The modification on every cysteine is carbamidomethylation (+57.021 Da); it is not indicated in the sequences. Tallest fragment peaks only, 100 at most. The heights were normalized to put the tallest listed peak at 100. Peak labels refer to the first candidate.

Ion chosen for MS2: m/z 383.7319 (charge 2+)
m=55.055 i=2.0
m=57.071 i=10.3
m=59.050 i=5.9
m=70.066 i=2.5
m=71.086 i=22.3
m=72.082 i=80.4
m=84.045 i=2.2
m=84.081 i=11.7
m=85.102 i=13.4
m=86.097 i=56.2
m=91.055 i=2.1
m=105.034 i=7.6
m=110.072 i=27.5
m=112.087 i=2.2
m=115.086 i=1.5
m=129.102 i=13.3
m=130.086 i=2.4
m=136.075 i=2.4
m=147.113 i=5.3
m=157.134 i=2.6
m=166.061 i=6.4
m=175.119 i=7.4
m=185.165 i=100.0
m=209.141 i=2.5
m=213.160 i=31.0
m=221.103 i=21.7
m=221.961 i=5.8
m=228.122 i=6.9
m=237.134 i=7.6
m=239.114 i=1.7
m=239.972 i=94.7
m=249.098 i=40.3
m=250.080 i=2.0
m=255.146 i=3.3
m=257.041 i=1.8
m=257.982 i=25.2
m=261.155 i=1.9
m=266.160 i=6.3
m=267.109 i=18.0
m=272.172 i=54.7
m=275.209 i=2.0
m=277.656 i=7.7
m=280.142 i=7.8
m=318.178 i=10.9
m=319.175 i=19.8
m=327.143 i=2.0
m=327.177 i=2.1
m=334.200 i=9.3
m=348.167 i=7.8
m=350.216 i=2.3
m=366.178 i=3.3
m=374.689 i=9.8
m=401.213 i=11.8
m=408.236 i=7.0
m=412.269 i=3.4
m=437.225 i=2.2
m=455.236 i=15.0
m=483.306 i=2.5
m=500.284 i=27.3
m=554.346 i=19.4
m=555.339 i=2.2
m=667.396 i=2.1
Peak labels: 147.11 (y1 +K), 261.16 (y2 +N), 318.18 (y3 +G), 455.24 (y4 +H), 228.12 (y4^2+), 277.66 (y5^2+ +V), 667.40 (y6 +L), 334.20 (y6^2+), 213.16 (b2 +VL), 129.10 (y1-18), 130.09 (y1-17), 437.23 (y4-18), 185.17 (a2), 209.14 (internal VH-28), 237.13 (internal VH), 350.22 (internal LVH), 72.08 (imm V), 84.08 (imm K-17), 86.10 (imm L/I), 110.07 (imm H)
Likeliest peptide: VLVHGNK
Match confidence: almost certain
Modified residues: none; Theoretical neutral mass: 765.4497 Da; Precursor error: -0.6 ppm; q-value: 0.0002; Protein match: Formyltetrahydrofolate deformylase (purU1, Q9HW87); Location: 272-278; Taxon: Pseudomonas aeruginosa; Neutral mass: 765.449 Da

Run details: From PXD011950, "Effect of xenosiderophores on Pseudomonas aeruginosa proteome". Taxonomy: Pseudomonas aeruginosa PAO1. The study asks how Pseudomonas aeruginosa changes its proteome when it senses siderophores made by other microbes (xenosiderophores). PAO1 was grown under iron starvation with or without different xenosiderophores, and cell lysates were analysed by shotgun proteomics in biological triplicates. Recorded for this sample: strain: PAO1; material: cell lysate; medium: iron-starvation medium. The digestion used trypsin. Acquired on Q Exactive.